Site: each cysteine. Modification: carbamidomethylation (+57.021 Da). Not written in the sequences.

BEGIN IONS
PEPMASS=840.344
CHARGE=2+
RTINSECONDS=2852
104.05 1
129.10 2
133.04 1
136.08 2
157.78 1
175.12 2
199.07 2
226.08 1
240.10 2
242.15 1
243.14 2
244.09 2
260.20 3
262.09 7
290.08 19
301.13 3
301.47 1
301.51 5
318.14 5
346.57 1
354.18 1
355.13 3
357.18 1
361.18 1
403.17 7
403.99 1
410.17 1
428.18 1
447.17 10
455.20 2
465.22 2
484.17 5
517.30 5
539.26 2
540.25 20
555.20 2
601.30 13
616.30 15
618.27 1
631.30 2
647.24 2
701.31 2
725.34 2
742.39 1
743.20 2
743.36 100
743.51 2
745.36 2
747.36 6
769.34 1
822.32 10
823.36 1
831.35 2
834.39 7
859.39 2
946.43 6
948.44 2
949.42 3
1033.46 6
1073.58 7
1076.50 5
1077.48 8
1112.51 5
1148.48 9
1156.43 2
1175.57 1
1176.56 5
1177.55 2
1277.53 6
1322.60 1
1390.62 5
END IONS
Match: CELEDSSN(deam)GAPSAGER
Estimated confidence: 70%
Measured neutral mass: 1678.673 Da
Fragment annotation:
133.04	a1
175.12	y1
244.09	int N(deam)GA
262.09	a2
290.08	b2
361.18	y3
403.17	b3
616.30	y6
647.24	b5
831.35	precursor-H2O++
859.39	y9
946.43	y10
1033.46	y11
1148.48	y12
1277.53	y13
1390.62	y14

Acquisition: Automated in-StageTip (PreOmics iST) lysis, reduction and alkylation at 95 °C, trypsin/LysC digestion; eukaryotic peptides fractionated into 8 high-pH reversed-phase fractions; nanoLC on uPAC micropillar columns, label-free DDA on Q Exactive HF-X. Proteolytic enzyme: trypsin. Peptide fragmentation: HCD.